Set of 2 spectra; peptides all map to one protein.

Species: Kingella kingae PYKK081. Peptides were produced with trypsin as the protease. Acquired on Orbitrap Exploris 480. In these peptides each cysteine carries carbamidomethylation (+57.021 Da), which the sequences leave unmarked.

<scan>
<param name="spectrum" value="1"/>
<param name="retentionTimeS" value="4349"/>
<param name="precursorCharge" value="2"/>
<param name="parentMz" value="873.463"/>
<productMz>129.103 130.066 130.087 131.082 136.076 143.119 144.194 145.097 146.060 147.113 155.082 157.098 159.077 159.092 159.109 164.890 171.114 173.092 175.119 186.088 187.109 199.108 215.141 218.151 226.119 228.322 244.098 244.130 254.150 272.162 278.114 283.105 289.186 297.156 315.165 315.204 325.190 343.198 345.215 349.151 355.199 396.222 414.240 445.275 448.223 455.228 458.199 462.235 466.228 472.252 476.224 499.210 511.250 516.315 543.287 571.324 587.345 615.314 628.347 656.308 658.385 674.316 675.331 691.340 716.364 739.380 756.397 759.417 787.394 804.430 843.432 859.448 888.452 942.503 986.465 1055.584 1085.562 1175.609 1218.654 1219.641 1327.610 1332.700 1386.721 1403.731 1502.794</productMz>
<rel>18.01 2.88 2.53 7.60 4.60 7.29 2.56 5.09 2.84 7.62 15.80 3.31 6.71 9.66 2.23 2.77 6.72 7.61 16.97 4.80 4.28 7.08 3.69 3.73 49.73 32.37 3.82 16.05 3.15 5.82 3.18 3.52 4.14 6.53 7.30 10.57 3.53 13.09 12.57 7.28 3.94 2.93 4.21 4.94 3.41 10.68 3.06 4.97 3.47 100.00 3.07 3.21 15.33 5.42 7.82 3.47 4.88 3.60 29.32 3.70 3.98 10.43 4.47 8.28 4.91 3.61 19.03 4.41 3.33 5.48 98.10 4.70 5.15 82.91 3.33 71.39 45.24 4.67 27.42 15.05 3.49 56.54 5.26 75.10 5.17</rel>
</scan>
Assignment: ATAVANYLVSQGVPAER [very high, 99%]
Assigned peaks: [(175.119, "y(1)"), (472.252, "y(4)"), (571.324, "y(5)"), (628.347, "y(6)"), (756.397, "y(7)"), (843.432, "y(8)"), (942.503, "y(9)"), (1055.584, "y(10)"), (1218.654, "y(11)"), (1332.700, "y(12)"), (1403.731, "y(13)"), (1502.794, "y(14)"), (173.092, "b(2)"), (244.130, "b(3)"), (343.198, "b(4)"), (414.240, "b(5)"), (691.340, "b(7)"), (804.430, "b(8)"), (1175.609, "b(12)"), (455.228, "y(4)-NH3"), (739.380, "y(7)-NH3"), (1386.721, "y(13)-NH3"), (155.082, "b(2)-H2O"), (226.119, "b(3)-H2O"), (325.190, "b(4)-H2O"), (396.222, "b(5)-H2O"), (511.250, "b(6)-NH3"), (674.316, "b(7)-NH3"), (787.394, "b(8)-NH3"), (145.097, "a(2)"), (315.204, "a(4)"), (129.103, "int GV-CO"), (143.119, "int AV-CO"), (157.098, "int GV"), (171.114, "int AV"), (186.088, "int AN"), (187.109, "int VS"), (254.150, "int GVP"), (272.162, "int TAV"), (278.114, "int NY"), (297.156, "int VSQ-H2O"), (315.165, "int VSQ"), (349.151, "int ANY"), (448.223, "int VANY"), (462.235, "int ANYL"), (136.076, "imm. Y")]

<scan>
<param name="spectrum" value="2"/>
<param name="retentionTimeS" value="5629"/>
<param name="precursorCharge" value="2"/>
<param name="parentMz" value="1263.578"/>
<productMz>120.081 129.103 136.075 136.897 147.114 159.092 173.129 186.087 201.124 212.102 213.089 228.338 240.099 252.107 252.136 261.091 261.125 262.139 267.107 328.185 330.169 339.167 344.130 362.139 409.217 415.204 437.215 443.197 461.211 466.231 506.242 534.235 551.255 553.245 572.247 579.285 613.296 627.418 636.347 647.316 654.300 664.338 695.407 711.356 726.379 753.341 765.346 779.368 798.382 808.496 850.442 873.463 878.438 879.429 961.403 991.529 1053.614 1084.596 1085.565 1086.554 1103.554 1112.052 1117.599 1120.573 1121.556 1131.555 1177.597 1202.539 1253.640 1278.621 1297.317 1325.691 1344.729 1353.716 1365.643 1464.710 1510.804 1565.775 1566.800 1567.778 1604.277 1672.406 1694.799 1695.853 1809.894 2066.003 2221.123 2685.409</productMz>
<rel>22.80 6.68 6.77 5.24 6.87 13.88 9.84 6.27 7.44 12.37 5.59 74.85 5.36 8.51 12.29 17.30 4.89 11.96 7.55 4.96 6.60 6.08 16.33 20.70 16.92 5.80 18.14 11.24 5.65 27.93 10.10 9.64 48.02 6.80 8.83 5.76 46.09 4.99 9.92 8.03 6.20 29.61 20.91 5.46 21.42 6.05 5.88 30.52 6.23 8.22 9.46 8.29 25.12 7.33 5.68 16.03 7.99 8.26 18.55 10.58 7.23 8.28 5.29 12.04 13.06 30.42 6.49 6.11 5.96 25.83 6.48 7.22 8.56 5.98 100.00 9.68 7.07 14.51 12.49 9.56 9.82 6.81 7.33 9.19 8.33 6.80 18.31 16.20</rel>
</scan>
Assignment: METVEQNETVSFGSNFLFGFDK [very high, 99%]
Assigned peaks: [(147.114, "y(1)"), (262.139, "y(2)"), (466.231, "y(4)"), (613.296, "y(5)"), (726.379, "y(6)"), (873.463, "y(7)"), (1131.555, "y(10)"), (1278.621, "y(11)"), (1365.643, "y(12)"), (1464.710, "y(13)"), (1565.775, "y(14)"), (1694.799, "y(15)"), (261.091, "b(2)"), (362.139, "b(3)"), (461.211, "b(4)"), (961.403, "b(8)"), (129.103, "y(1)-H2O"), (344.130, "b(3)-H2O"), (443.197, "b(4)-H2O"), (572.247, "b(5)-H2O"), (330.169, "int ETV"), (120.081, "imm. F")]

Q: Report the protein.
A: Outer membrane protein class 4 (rmpM, A0AAX2J3D6).

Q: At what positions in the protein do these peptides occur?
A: METVEQNETVSFGSNFLFGFDK (77-98), ATAVANYLVSQGVPAER (147-163).

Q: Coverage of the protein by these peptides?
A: The peptides include 39 of the 227 residues of the protein (17%).